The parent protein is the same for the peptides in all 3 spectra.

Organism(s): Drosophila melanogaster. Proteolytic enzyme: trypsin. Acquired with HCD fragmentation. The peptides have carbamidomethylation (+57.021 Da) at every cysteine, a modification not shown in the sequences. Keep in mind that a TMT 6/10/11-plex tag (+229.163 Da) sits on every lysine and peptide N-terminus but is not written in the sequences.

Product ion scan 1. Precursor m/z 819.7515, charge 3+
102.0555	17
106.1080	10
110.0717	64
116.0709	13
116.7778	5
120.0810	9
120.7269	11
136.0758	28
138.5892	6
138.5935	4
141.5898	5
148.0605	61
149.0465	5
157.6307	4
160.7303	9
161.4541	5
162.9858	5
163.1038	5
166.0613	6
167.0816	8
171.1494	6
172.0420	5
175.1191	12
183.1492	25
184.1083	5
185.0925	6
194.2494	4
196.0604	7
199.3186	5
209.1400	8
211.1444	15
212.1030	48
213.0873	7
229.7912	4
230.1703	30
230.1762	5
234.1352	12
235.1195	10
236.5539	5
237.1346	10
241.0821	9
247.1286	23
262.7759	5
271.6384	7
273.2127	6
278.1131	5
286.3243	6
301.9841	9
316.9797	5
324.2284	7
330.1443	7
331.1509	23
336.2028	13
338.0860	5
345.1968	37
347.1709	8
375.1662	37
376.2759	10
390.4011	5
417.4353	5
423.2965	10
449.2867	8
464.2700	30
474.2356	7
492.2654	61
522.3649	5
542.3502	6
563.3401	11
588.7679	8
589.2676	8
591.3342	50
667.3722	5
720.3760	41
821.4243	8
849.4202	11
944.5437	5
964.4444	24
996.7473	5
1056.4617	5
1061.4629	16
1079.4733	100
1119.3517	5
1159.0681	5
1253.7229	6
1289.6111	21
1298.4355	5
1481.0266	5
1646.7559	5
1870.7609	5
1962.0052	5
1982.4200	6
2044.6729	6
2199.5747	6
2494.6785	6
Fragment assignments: {"y1": 148.0605, "y2": 247.1286, "b1": 345.1968, "b2": 492.2654, "b3": 591.3342, "b4": 720.3760, "b5": 849.4202, "b6": 964.4444, "b7": 1079.4733, "b9": 1289.6111, "b7-H2O": 1061.4629, "a2": 464.2700, "a3": 563.3401, "a5": 821.4243, "internal-PL-CO": 183.1492, "internal-PN-CO": 184.1083, "internal-DP-CO": 185.0925, "internal-VH-CO": 209.1400, "internal-PL": 211.1444, "internal-PN": 212.1030, "internal-DP": 213.0873, "internal-HP": 235.1195, "internal-VH": 237.1346, "internal-NY": 278.1131, "internal-PLL": 324.2284, "internal-VVH": 336.2028, "internal-PNY": 375.1662, "internal-PLLV": 423.2965, "internal-LVVH": 449.2867, "internal-PNYV": 474.2356, "internal-PLLVV": 522.3649, "E immonium": 102.0555, "H immonium": 110.0717, "F immonium": 120.0810, "Y immonium": 136.0758, "tag ion": 230.1703}
Assignment: DFVEEDDPLLVVHPNYVVE
Confidence: 99%
Other contenders: nothing close

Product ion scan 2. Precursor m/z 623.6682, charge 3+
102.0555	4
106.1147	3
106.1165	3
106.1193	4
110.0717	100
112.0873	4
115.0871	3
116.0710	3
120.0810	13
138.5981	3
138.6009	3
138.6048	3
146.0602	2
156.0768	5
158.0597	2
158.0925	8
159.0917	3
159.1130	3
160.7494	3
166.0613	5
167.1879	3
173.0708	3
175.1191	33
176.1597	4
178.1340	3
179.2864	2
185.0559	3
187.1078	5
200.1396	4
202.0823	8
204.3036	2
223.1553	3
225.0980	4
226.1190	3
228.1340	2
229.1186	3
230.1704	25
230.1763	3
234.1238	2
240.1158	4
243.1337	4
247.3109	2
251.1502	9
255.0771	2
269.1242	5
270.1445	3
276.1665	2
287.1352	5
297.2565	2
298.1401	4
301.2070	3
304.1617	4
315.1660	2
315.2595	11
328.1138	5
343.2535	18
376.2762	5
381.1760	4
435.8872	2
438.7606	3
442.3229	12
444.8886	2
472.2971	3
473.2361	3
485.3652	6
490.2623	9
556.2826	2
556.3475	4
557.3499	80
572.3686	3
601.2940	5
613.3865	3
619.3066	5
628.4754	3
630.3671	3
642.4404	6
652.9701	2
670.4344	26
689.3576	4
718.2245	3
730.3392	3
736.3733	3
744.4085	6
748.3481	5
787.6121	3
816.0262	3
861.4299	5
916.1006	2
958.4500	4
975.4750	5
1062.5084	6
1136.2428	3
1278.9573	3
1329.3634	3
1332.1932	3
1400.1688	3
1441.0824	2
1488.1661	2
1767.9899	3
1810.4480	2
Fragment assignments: {"y1": 175.1191, "y2": 304.1617, "y4": 490.2623, "y5": 619.3066, "y6": 748.3481, "y7": 861.4299, "y8": 975.4750, "y9": 1062.5084, "b1": 343.2535, "b2": 442.3229, "b3": 557.3499, "b4": 670.4344, "y1-NH3": 158.0925, "y2-NH3": 287.1352, "y4-NH3": 473.2361, "y5-H2O": 601.2940, "y6-H2O": 730.3392, "y8-NH3": 958.4500, "b6-H2O++": 438.7606, "a1": 315.2595, "a4": 642.4404, "internal-SV-CO": 159.1130, "internal-SV": 187.1078, "internal-NI-CO": 200.1396, "internal-SN": 202.0823, "internal-LH-CO": 223.1553, "internal-HS": 225.0980, "internal-NI": 228.1340, "internal-DL": 229.1186, "internal-IE": 243.1337, "internal-LH": 251.1502, "internal-SNI": 315.1660, "E immonium": 102.0555, "H immonium": 110.0717, "R-NH3 immonium": 112.0873, "tag ion": 230.1704}
Assignment: IVDLHSNIEESVER
Confidence: 99%
Other contenders: nothing close

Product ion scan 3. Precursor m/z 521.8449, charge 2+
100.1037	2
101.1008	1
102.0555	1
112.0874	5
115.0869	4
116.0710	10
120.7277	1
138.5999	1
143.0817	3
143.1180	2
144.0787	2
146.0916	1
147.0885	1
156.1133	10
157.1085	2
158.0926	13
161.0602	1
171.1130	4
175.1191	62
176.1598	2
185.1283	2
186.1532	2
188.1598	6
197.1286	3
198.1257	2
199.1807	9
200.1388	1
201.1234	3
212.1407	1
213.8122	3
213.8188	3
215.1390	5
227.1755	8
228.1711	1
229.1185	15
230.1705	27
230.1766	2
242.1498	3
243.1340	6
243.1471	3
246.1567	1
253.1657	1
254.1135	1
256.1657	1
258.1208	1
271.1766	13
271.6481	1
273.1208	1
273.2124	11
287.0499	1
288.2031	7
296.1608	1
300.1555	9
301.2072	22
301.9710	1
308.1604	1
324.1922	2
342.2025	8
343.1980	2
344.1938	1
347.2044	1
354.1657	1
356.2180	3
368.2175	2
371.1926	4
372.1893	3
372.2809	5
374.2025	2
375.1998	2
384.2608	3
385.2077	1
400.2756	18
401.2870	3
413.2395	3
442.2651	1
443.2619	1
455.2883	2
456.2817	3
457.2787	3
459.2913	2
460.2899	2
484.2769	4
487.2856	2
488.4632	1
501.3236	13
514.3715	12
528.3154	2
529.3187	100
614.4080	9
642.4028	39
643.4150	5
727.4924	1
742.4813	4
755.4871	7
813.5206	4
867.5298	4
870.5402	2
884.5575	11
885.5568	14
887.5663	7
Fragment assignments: {"y1": 175.1191, "y2": 288.2031, "y3": 401.2870, "y4": 514.3715, "y5": 643.4150, "y6": 742.4813, "b1": 301.2072, "b2": 400.2756, "b3": 529.3187, "b4": 642.4028, "b5": 755.4871, "y1-H2O": 157.1085, "y1-NH3": 158.0926, "y2-NH3": 271.1766, "y3-NH3": 384.2608, "a1": 273.2124, "a2": 372.2809, "a3": 501.3236, "a4": 614.4080, "a5": 727.4924, "internal-II-CO": 199.1807, "internal-VE-CO": 201.1234, "internal-EI-CO": 215.1390, "internal-II": 227.1755, "internal-VE": 229.1185, "internal-EI": 243.1340, "internal-VEI-H2O": 324.1922, "internal-VEI": 342.2025, "internal-EII": 356.2180, "internal-VEII": 455.2883, "E immonium": 102.0555, "R-NH3 immonium": 112.0874, "tag ion": 230.1705}
Assignment: AVEIILR
Confidence: 99%
Other contenders: nothing close

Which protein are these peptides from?
DNA replication licensing factor Mcm6 (Mcm6, Q9V461).

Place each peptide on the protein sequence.
AVEIILR (217-223), IVDLHSNIEESVER (544-557), DFVEEDDPLLVVHPNYVVE (799-817).

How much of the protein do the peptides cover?
40 of 817 residues (5%).